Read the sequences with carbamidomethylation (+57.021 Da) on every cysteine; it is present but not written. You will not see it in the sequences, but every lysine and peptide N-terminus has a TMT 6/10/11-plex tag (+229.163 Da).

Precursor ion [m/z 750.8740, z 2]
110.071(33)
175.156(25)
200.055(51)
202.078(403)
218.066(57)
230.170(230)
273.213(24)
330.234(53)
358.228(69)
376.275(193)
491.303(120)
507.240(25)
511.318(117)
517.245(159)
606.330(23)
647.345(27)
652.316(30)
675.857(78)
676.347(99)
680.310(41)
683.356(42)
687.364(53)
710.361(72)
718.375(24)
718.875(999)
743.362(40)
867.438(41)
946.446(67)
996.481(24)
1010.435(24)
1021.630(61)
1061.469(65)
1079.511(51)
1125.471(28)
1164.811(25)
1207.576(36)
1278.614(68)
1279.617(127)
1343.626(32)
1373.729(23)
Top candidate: QM(ox)ENFDDK, probability 0.99
Molecular formula: C58[13C]8H103N13[15N]2O22S
Monoisotopic mass: 1499.7332 Da
Precursor mass error: +0.2 ppm
Share of listed intensity explained: 51%
Bond coverage: 6 of 7
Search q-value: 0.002
Order not fixed by the main ion series: N4-F5
Peak labels: {"230.17": "whole tag", "330.23": "a(1)", "358.23": "b(1)", "376.28": "y(1)", "491.30": "y(2)", "606.33": "y(3)", "718.88": "parent-CH4SO^2+", "867.44": "y(5)", "946.45": "b(6)-CH4SO", "996.48": "y(6)", "1010.44": "b(6)", "1061.47": "b(7)-CH4SO", "1125.47": "b(7)"}

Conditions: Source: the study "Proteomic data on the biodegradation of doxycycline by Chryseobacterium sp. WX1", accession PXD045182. The sample derives from Chryseobacterium sp. P567. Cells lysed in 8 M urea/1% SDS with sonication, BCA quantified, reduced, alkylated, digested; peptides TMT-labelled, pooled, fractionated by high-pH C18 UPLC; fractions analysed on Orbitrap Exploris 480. Conditions of this sample: strain: WX1; material: cells; time: 24 h; medium: doxycycline degradation medium. Digested with trypsin. Fragmentation was carried out by HCD, with Orbitrap Exploris 480 as the instrument.